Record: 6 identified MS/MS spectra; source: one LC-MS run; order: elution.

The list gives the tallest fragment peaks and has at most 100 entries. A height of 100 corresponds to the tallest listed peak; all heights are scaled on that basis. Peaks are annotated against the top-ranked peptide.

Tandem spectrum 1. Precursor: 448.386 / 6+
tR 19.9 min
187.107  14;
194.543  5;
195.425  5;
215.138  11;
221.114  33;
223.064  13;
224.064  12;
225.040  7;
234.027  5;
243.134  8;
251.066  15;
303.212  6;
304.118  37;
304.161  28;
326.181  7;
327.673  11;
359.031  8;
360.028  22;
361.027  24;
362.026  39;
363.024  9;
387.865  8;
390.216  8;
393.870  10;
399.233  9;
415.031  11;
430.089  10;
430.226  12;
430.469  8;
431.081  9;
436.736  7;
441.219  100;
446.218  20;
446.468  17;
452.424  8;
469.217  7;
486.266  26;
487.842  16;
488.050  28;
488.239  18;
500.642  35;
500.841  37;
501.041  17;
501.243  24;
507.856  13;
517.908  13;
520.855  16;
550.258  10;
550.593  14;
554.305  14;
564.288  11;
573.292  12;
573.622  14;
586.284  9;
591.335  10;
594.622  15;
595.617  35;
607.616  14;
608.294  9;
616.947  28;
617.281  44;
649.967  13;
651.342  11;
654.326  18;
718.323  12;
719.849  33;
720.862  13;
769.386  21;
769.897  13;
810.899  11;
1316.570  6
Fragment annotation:
187.107 b2
221.114 y3++
304.161 y2
326.181 y5++
441.219 y3
501.243 b9++
554.305 y4
594.622 y15+++
719.849 y12++
769.386 y13++
Match: SVM[+15.9949]NRDGKPM[+15.9949]VGNYRPPCPLHER
Est. probability: 90%
Close rivals: none

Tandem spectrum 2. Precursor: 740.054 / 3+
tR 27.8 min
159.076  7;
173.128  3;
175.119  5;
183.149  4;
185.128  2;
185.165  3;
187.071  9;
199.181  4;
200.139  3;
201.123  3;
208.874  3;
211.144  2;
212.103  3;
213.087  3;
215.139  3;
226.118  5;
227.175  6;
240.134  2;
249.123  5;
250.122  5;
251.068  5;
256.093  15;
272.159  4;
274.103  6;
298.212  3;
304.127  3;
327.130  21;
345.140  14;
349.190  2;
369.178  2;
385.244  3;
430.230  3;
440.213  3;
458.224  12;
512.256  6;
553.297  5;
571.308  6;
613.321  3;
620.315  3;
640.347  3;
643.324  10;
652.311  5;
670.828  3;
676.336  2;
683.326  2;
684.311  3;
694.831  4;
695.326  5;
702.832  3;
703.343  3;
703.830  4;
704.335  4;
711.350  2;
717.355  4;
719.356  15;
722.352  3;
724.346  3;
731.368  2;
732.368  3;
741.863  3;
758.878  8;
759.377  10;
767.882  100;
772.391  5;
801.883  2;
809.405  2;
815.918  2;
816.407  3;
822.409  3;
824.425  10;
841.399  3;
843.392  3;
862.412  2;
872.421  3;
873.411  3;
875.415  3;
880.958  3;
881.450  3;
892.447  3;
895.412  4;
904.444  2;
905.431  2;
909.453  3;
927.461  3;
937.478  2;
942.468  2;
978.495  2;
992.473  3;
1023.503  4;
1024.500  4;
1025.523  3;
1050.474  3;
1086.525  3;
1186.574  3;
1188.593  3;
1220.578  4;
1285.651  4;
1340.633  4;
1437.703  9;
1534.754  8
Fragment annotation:
159.076 a2
183.149 internal-LP-CO
185.128 internal-AI
187.071 b2
199.181 internal-IL-CO
211.144 internal-LP
227.175 internal-IL
250.122 y2
256.093 b3-H2O
272.159 internal-SAI
274.103 b3
298.212 internal-AIL
327.130 b4-H2O
345.140 b4
349.190 y3
385.244 internal-SAIL
430.230 a5
440.213 b5-H2O
458.224 b5
512.256 y4
553.297 b6-H2O
571.308 b6
640.347 y5
670.828 y11++
719.356 y12++
758.878 y13-H2O++
759.377 y13-H2O++ isotope
767.882 y13++
815.918 y14-NH3++
824.425 y14++
880.958 y15++
1437.703 y12
1534.754 y13
Match: DASAILLPPGEEEQKKYVCK
Est. probability: 90%
Close rivals: none

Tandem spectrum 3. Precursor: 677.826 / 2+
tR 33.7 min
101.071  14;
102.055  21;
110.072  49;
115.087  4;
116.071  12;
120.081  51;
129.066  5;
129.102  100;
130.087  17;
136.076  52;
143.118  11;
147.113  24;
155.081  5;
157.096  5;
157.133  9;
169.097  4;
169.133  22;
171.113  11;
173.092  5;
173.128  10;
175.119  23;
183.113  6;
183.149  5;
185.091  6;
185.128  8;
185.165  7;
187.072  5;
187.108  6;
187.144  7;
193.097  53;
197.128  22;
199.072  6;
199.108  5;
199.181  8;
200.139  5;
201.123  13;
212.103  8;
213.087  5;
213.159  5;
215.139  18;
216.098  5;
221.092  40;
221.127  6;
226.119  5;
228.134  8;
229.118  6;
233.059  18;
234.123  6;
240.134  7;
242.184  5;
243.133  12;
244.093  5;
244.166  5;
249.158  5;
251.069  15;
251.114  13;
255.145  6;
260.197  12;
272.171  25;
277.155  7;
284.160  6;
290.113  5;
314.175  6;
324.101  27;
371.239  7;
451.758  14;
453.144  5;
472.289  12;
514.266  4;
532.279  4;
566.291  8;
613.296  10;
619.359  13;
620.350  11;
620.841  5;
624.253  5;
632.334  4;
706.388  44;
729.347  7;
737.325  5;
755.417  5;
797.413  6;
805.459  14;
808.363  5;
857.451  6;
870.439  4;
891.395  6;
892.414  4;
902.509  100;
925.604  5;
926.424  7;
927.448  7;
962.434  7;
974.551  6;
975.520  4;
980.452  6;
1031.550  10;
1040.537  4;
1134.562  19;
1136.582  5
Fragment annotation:
102.055 imm. E
120.081 imm. F
136.076 imm. Y
175.119 y1
193.097 a2
221.092 b2
255.145 y2-NH3
272.171 y2
284.160 internal-PVS
324.101 b3
371.239 y3
451.758 y8++
453.144 b4
472.289 y4
532.279 internal-PVSFT
619.359 y5
706.388 y6
805.459 y7
902.509 y8
1031.550 y9
1134.562 y10
Match: GYCEPVSFTVPR
Est. probability: 90%
Close rivals: none

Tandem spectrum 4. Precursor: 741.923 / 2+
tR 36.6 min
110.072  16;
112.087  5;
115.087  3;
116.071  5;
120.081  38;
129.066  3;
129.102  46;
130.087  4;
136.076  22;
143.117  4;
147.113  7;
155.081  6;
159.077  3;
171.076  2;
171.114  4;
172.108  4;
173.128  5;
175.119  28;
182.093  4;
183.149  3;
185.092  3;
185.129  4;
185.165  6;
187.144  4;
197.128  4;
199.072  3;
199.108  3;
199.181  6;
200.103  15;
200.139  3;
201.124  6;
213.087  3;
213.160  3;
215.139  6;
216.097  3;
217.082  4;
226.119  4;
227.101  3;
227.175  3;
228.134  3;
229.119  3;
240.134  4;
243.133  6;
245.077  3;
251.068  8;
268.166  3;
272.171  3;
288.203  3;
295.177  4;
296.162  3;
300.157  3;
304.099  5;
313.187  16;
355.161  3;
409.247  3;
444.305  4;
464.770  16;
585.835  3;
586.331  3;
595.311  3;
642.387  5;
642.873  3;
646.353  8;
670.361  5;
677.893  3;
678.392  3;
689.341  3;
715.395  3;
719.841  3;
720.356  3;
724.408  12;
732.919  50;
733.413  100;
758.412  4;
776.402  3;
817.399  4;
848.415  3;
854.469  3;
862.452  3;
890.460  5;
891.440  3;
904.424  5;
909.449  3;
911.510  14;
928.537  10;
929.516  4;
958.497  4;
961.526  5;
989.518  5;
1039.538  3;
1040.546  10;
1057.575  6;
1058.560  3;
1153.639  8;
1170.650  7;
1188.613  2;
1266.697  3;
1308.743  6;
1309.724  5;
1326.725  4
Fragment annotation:
112.087 imm. R-NH3
143.117 internal-GL-CO
171.114 internal-GL
172.108 a2
175.119 y1
182.093 b2-H2O
185.129 internal-AI
199.181 internal-IL-CO
200.103 b2
215.139 internal-LE-CO
227.175 internal-IL
243.133 internal-LE
295.177 b3-H2O
296.162 b3-NH3
300.157 internal-LEG
313.187 b3
409.247 b4-NH3
444.305 y3
464.770 y8++
585.835 y10++
595.311 b6-NH3
642.387 y11++
646.353 b12-NH3++
670.361 y5-NH3
677.893 y12++
678.392 y12++ isotope
732.919 p-H2O++
733.413 p-NH3++
911.510 y8-NH3
928.537 y8
1039.538 b10
1040.546 y9-NH3
1057.575 y9
1153.639 y10-NH3
1170.650 y10
1266.697 y11-NH3
1308.743 b12
Match: QAILEGLANELRR
Est. probability: 99%
Close rivals: none
Modified residues: none
Elemental formula: C63H111N21O20
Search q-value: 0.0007

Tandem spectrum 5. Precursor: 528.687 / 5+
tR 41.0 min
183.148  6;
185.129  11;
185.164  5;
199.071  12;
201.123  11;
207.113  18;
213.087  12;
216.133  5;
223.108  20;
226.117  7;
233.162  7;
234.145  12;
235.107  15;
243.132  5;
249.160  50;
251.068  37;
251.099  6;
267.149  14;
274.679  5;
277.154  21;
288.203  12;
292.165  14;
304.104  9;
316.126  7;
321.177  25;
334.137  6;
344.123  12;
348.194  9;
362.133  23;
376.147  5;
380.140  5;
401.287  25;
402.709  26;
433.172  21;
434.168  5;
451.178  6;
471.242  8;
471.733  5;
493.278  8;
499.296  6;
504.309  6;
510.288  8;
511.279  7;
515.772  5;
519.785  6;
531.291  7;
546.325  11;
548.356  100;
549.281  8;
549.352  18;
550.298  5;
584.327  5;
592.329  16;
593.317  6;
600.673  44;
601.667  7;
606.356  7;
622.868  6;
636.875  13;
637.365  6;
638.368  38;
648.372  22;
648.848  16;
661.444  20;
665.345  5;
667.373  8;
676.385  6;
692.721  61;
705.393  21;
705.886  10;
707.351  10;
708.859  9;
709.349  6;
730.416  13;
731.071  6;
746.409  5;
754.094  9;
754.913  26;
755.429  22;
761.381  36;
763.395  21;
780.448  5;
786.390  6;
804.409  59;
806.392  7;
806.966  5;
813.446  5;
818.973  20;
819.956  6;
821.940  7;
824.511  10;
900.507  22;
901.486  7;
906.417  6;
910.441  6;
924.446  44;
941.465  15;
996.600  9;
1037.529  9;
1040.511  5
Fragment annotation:
185.129 internal-AI
199.071 b2-H2O
201.123 internal-IS
207.113 internal-YA-CO
213.087 internal-PD
216.133 y2-H2O
234.145 y2
235.107 internal-YA
249.160 internal-IY-CO
277.154 internal-IY
292.165 internal-YK
321.177 y3
348.194 internal-YAI
362.133 b3-H2O
380.140 b3
402.709 y8++
433.172 b4-H2O
451.178 b4
471.242 y9++
592.329 y6
600.673 y16+++
638.368 y17+++
648.848 y12++
692.721 y18+++
705.393 y13++
707.351 y7
730.416 y19+++
746.409 y14-NH3++
754.094 y20+++
786.390 y8-H2O
804.409 y8
818.973 y15++
900.507 y16++
924.446 y9-NH3
941.465 y9
Match: ESYAIYIYKVLKQVHPDTGISSK
Est. probability: 99%
Close rivals: none
Modified residues: none
Elemental formula: C122H191N29O36
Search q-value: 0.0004
Likely also present: KVGYTPDYIFLLR (3+), giving y2 288.203, y3 401.287, y4 548.356, b7 761.381, b9 1037.529

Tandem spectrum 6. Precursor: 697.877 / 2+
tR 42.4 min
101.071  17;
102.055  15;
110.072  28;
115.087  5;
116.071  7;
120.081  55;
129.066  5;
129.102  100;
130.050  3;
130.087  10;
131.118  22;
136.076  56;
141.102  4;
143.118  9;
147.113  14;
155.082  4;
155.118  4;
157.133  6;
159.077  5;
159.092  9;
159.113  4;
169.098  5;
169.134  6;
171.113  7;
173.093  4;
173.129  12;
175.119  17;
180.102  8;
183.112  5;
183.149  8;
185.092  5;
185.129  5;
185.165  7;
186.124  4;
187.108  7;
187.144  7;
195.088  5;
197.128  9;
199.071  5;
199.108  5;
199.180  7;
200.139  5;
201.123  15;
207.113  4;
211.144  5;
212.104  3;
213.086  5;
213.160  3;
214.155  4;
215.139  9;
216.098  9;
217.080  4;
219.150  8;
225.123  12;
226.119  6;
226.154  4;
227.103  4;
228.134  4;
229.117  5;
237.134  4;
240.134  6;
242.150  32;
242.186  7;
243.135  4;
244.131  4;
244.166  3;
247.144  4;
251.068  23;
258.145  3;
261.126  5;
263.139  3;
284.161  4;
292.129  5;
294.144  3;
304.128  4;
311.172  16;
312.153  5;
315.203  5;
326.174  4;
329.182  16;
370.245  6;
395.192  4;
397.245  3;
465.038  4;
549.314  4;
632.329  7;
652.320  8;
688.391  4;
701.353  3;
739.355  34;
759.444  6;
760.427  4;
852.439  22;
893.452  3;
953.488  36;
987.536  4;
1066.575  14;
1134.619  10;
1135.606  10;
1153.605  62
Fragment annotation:
101.071 imm. Q
120.081 imm. F
175.119 y1
214.155 a2
225.123 b2-NH3
242.150 b2
311.172 b3-H2O
312.153 b3-NH3
329.182 b3
549.314 y4
632.329 y11-H2O++
652.320 y5
739.355 y6
852.439 y7
953.488 y8
1066.575 y9
1153.605 y10
Match: IQSLTISCFLNR
Est. probability: 90%
Close rivals: none

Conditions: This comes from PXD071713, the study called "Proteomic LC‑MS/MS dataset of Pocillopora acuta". Sample origin: Pocillopora acuta. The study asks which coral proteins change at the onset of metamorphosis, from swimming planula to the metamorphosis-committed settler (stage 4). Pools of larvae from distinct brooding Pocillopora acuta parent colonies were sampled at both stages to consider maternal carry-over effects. Pools of 10 larvae extracted with TFA and neutralised with Tris, reduced (TCEP), alkylated (chloroacetamide), trypsin-digested and C18-desalted. NanoLC on CSH C18 with a 45 min gradient, Q Exactive HF, positive ESI, Top20 DDA. The sample: material: whole larvae (pool of 10); time: planula larva. Digested with trypsin. Instrument and fragmentation method: Q Exactive HF, HCD.